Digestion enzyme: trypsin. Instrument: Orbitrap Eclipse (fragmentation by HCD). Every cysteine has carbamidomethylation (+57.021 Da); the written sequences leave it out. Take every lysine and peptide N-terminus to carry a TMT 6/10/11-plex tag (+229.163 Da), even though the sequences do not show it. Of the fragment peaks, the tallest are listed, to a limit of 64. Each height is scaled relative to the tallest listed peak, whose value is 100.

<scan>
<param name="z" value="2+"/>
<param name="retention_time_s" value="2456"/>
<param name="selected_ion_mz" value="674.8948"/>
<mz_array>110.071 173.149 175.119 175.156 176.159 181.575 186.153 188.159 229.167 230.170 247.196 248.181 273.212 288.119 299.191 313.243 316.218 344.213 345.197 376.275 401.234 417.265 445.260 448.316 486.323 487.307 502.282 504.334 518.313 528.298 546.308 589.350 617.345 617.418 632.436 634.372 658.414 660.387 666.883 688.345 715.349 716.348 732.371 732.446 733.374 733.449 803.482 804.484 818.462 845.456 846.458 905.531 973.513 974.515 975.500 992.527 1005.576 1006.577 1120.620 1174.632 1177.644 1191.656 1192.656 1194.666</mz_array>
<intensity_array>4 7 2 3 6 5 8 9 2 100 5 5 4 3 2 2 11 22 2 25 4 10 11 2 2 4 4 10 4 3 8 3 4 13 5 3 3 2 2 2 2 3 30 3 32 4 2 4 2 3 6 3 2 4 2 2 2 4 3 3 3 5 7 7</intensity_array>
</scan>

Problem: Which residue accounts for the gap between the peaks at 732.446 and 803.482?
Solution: Observed 71.036, residue mass 71.037, matched to alanine (A).

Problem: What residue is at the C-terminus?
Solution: It is lysine (K).

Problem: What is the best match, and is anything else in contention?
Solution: NTTADLQK, 99%

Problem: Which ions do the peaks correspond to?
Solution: 230.170 is cleaved tag, 732.371 is b5, 376.275 is y1, 344.213 is b1, 617.418 is y3, 445.260 is b2, 316.218 is a1, 504.334 is y2, 417.265 is a2, 546.308 is b3, 617.345 is b4, 518.313 is a3, 487.307 is y2-NH3, 732.446 is y4, 845.456 is b6, 288.119 is TAD internal, 528.298 is b3-H2O, 589.350 is a4, 803.482 is y5, 715.349 is b5-NH3, 973.513 is b7, 1005.576 is y7, 486.323 is y2-H2O

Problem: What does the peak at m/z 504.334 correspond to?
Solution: The peak at m/z 504.334 comes from y2, that is, the last 2 residues (QK), charge 1+.

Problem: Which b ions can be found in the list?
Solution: b1, b2, b3, b4, b5, b6 and b7.